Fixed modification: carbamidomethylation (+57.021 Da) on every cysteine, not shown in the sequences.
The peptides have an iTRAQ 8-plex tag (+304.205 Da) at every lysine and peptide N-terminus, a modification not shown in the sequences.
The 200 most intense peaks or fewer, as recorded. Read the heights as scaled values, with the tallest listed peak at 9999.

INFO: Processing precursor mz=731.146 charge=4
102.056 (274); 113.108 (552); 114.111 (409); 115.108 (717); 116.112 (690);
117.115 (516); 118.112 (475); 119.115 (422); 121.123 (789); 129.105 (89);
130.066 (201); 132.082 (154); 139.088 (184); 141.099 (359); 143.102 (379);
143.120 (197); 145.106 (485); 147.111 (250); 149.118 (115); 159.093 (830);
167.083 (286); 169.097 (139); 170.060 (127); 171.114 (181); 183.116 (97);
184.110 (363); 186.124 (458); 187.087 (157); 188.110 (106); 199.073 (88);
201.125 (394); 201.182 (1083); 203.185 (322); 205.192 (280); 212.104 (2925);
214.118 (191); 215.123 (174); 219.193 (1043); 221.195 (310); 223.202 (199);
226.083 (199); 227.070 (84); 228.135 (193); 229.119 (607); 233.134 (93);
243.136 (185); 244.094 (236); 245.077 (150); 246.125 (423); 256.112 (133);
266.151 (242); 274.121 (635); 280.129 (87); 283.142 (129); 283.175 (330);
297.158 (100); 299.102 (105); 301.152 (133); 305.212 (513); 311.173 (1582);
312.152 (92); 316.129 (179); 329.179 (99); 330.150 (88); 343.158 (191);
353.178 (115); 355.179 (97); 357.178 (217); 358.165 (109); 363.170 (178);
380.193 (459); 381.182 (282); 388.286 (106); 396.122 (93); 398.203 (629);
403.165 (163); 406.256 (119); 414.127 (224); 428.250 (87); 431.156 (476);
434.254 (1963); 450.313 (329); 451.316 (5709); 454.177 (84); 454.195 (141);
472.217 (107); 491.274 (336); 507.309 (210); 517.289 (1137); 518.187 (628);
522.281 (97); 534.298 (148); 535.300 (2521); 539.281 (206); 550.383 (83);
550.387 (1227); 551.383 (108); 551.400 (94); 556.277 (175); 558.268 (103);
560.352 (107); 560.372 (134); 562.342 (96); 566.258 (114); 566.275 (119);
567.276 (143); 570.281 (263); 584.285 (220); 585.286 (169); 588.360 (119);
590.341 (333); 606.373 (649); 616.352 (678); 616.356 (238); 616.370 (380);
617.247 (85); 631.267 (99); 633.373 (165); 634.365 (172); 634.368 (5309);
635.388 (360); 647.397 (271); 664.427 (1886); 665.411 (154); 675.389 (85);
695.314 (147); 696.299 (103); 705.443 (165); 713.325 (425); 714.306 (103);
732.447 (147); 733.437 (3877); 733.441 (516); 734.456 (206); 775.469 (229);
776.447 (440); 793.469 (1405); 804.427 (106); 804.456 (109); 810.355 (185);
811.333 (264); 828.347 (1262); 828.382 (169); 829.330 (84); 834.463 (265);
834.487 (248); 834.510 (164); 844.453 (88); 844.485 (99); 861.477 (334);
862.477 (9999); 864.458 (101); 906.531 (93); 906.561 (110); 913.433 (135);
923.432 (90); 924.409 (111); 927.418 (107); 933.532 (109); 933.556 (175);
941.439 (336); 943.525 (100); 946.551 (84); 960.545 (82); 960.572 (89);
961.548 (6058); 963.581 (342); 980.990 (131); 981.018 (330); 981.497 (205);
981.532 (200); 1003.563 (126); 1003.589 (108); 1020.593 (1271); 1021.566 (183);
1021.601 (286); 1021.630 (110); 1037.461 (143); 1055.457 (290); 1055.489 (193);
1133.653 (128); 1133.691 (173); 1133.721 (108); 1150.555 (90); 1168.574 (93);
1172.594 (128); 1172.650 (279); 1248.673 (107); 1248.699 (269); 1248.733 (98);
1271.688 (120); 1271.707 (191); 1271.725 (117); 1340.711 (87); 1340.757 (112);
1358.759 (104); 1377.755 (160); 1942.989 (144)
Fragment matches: y1 +K at 451.316, y2 +V at 550.387, y3 +N at 664.427, y4 +E at 793.469, y5 +L at 906.561, y6 +G at 963.581, y7 +G at 1020.593, y8 +I at 1133.691, y9 +D at 1248.699, y10 +E at 1377.755, y15^2 at 981.018, b1 +E at 434.254, b2 +T at 535.300, b3 +V at 634.368, b4 +V at 733.441, b5 +E at 862.477, b6 +V at 961.548, b8 +PN at 1172.650, b9 +V at 1271.707, b10 +S at 1358.759, y3-NH3 at 647.397, y4-H2O at 775.469, y4-NH3 at 776.447, y6-NH3 at 946.551, y7-NH3 at 1003.563, y9-NH3^2 at 616.352, y15-H2O at 1942.989, b2-H2O at 517.289, b3-H2O at 616.356, b6-H2O at 943.525, b10-H2O at 1340.711, a1 at 406.256, a2 at 507.309, a3 at 606.373, a4 at 705.443, a5 at 834.487, a6 at 933.556, IG internal at 171.114, NV-CO internal at 186.124, TV internal at 201.125, PN internal at 212.104, NV internal at 214.118, EN-H2O internal at 226.083, IGG internal at 228.135, VE internal at 229.119, EN internal at 244.094, ED internal at 245.077, VPN internal at 311.173, WE internal at 316.129, ENV internal at 343.158, LEN internal at 357.178, PNVS internal at 398.203, WED internal at 431.156, SWED internal at 518.187, PNVSW internal at 584.285, PNVSWE internal at 713.325, imm(E) at 102.056, imm(W) at 159.093, tag ion at 305.212, reporter ion at 113.108, reporter ion at 114.111, reporter ion at 115.108, reporter ion at 116.112, reporter ion at 117.115, reporter ion at 118.112, reporter ion at 119.115, reporter ion at 121.123, PNVSW internal isotope at 585.286, y7 isotope at 1021.601
Shortlist: {"ETVVEVPNVSWEDIGGLENVK": 0.99}
Elemental formula: C116[13C]14H209N31[15N]2O42
Explained intensity: 68%
Observed mass: 2920.555 Da
Residues the ladder does not order: P7-N8

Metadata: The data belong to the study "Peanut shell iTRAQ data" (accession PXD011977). The sample derives from Arachis hypogaea. Conditions of this sample: run type: fraction series; material: shell; extract: high-pH reversed-phase peptide fraction; itraq channels: mixed treatment conditions. Protease for the digest: trypsin. What were the spectra measured on? TripleTOF 5600.